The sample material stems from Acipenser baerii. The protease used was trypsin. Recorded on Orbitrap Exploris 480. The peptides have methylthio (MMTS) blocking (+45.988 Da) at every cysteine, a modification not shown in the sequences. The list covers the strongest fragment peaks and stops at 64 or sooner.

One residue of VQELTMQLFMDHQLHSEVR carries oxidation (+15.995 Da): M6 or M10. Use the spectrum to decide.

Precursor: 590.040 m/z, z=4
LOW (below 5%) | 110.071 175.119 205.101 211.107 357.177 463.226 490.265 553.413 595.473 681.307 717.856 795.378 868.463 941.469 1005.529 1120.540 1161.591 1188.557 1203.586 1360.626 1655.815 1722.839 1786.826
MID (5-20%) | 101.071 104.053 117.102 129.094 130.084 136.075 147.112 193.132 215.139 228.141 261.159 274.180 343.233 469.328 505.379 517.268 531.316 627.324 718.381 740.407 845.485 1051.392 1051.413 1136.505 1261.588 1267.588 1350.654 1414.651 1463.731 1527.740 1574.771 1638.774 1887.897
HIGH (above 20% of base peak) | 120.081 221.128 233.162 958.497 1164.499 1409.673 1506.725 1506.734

Site: M10. Peptide: VQELTMQLFM[Oxidation]DHQLHSEVR. What is seen for y10 at 1267.588, y11 at 1414.651 and y12 at 1527.740 fits M10 and does not fit M6.

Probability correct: 99%
Peak labels:
- 101.071: immonium Q
- 104.053: immonium M
- 110.071: immonium H
- 120.081: immonium F
- 175.119: y1
- 211.107: b2-NH3
- 357.177: b3
- 490.265: y4
- 627.324: y5
- 740.407: y6
- 868.463: y7
- 1005.529: y8
- 1120.540: y9
- 1203.586: y10-CH4SO
- 1267.588: y10
- 1350.654: y11-CH4SO
- 1414.651: y11
- 1527.740: y12
- 1638.774: y13-NH3
- 1655.815: y13
- 1722.839: y14-CH4SO
- 1786.826: y14
- 1887.897: y15